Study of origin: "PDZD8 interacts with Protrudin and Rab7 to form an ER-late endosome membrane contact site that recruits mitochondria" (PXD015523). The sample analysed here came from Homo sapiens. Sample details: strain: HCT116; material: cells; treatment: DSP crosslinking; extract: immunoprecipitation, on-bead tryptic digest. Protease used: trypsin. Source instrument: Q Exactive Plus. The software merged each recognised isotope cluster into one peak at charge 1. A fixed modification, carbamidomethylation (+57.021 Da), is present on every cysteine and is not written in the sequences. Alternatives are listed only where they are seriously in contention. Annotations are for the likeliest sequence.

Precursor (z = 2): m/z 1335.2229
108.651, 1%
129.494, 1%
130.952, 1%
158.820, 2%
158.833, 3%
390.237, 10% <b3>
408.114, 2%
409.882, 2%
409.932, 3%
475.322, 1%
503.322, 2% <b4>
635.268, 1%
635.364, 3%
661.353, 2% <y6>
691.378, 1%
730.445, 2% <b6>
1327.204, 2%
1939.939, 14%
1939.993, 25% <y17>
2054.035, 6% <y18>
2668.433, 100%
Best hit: LLYILNPPETQVEKEQITGQIDK (prob. 60%) / something unlisted (prob. 40%)